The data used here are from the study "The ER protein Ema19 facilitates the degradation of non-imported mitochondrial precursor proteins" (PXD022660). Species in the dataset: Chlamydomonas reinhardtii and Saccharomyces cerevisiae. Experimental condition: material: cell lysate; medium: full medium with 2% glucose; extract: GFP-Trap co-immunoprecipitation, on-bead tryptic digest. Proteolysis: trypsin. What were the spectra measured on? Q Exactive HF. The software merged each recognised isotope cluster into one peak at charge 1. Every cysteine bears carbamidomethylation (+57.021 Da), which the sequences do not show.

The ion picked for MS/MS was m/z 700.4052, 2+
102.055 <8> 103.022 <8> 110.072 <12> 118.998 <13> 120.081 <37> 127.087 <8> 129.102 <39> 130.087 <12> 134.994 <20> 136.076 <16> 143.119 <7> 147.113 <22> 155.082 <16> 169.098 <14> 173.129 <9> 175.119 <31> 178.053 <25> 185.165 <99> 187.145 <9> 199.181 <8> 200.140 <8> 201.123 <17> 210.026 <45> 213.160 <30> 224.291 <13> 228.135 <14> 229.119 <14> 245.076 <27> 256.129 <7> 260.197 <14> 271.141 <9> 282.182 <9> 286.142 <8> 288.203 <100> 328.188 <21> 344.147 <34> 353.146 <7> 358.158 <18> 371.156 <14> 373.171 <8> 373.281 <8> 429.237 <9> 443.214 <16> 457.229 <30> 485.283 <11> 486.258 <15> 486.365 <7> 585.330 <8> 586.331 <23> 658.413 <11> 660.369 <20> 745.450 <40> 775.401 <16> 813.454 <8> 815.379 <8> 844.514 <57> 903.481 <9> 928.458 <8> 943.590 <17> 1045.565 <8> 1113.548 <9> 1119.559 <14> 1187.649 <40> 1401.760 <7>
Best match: VIDEVVSGDILIK
Match confidence: confident
Competing matches: none
Mods: none | Theoretical neutral mass: 1398.7970 Da | Matched intensity: 44% | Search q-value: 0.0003 | Species: Saccharomyces cerevisiae | Measured neutral mass: 1398.796 Da | Residues the ladder does not order: V1-I2, G8-D9
Fragment assignments:
y1	147.113
y2	260.197
y3	373.281
y4	486.365
y6	658.413
y7	745.450
y8	844.514
y9	943.590
y11	1187.649
b2	213.160
b3	328.188
b4	457.229
y1-H2O	129.102
y1-NH3	130.087
y11-H2O++	585.330
a2	185.165
a4	429.237
internal GDI	286.142
internal DEV	344.147
internal SGDI	373.171
internal DEVV	443.214
E immonium	102.055